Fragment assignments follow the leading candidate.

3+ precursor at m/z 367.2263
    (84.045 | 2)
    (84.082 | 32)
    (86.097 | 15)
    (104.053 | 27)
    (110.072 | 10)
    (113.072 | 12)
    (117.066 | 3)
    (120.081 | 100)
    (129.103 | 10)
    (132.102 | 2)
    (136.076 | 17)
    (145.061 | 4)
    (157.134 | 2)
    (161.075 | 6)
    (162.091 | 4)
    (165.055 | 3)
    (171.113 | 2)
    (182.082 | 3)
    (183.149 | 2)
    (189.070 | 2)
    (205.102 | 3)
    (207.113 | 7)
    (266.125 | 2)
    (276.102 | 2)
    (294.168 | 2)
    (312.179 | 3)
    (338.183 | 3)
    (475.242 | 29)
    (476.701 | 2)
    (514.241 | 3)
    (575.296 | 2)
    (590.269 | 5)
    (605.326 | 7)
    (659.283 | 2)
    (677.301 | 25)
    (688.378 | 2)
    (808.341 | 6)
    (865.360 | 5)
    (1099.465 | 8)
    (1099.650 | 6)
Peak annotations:
182.082,y1+
575.296,y4+
688.378,y5+
84.045,immonium Q-NH3
84.082,immonium K-NH3
86.097,immonium L/I
110.072,immonium H
136.076,immonium Y
Call: KVALLHQKY
Confidence: fairly confident
Modified residues: none; Chemical formula: C52H86N14O12; Monoisotopic mass: 1098.6550 Da; Explained intensity: 22%; Backbone bonds with an ion: 3 of 8; From protein: Tyrosine-protein phosphatase non-receptor type 21 (PTPN21, Q16825); Precursor neutral mass: 1098.657 Da; Residues the ladder does not order: K1-L4, H6-K8
Likely co-fragmented peptide: FSGMSDHRY (3+, m/z 367.16): y2+ 338.183, y3+ 475.242, y4+ 590.269, y5+ 677.301, y6+ 808.341, y7+ 865.360

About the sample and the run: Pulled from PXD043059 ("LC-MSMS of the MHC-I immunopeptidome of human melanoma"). Sample source (organism): Homo sapiens. The peptides were analyzed without enzymatic digestion. Mass spectrometer used: orbitrap.